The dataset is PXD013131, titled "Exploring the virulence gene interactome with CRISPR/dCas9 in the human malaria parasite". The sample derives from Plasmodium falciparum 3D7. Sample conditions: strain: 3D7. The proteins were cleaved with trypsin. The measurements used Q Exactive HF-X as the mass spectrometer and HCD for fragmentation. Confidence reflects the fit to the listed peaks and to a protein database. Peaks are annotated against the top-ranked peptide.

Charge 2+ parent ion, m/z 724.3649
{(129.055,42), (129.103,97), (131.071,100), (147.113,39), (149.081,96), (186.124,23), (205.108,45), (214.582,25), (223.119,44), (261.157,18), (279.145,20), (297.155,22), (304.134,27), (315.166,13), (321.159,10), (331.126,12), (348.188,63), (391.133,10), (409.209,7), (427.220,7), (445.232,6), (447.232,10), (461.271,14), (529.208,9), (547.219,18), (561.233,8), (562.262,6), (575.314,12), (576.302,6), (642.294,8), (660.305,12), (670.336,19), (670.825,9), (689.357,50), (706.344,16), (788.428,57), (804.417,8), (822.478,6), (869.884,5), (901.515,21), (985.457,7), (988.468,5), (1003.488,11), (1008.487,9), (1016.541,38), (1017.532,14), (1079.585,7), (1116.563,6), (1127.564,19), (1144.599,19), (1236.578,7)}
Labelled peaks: 147.113 = y1 +K; 261.157 = y2 +N; 348.188 = y3 +S; 461.271 = y4 +I; 575.314 = y5 +N; 689.357 = y6 +N; 788.428 = y7 +V; 901.515 = y8 +I; 1016.541 = y9 +D; 1144.599 = y10 +Q; 304.134 = b3 +VGM(ox); 547.219 = b5 +QD; 660.305 = b6 +I; 1127.564 = y10-NH3; 529.208 = b5-H2O; 642.294 = b6-H2O; 129.103 = a2; 297.155 = int(NIS-H2O); 315.166 = int(NIS)
Interpretation: VGM(ox)QDIVNNISNK (0.99)
Molecular formula: C59H102N18O22S
Precursor error: +1.1 ppm
Bond coverage: 10 of 12
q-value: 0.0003
Protein: Rhoptry protein (PF3D7_1229300, Q8I5C6)
Location: 72-84
Measured neutral mass: 1446.715 Da